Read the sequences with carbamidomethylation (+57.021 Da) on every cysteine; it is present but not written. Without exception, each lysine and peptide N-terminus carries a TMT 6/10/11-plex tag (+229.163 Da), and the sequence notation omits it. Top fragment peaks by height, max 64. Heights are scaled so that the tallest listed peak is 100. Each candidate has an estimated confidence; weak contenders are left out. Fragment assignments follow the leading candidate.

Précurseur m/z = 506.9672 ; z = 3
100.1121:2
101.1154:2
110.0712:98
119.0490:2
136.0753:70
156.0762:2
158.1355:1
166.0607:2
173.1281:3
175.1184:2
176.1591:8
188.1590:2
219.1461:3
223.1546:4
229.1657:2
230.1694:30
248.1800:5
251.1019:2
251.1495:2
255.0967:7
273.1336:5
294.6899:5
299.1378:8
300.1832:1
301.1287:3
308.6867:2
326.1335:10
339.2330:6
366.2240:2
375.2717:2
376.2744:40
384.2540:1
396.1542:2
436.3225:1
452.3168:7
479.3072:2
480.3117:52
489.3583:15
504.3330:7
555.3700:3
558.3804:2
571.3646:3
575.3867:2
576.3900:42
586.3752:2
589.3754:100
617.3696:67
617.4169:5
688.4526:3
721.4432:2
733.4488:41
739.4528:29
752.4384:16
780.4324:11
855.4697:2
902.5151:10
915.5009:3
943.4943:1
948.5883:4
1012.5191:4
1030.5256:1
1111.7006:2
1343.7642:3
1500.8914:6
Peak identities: y1 = 376.2744; y2 = 489.3583; y3 = 576.3900; y4 = 739.4528; y5 = 902.5151; b2 = 480.3117; b3 = 617.3696; b4 = 780.4324; b5 = 943.4943; b6 = 1030.5256; y3-H2O = 558.3804; y4-H2O = 721.4432; b3-H2O²⁺ = 300.1832; b6-H2O = 1012.5191; a1 = 339.2330; a2 = 452.3168; a3 = 589.3754; a4 = 752.4384; a5 = 915.5009; int LH-CO = 223.1546; int YS = 251.1019; int LH = 251.1495; int HY-CO = 273.1336; int HY = 301.1287; imm. H = 110.0712; imm. Y = 136.0753; cleaved tag = 230.1694
Sequence: HLHYYSIK [99%]
PTMs: only the fixed ones | Elemental formula: C67[13C]8H113N15[15N]2O16 | Calculated mass: 1517.8760 Da | Mass error: +2.5 ppm | Explained intensity: 80% | Backbone bonds with an ion: 6 of 7 | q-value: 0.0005 | Precursor neutral mass: 1517.880 Da | Residues whose order the peaks leave open: H1-L2

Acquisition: The analysed material came from Nematostella vectensis. Recorded for this sample: material: decellularized mesoglea (extracellular matrix). Peptides were produced with trypsin as the protease. The measurements were made on Q Exactive.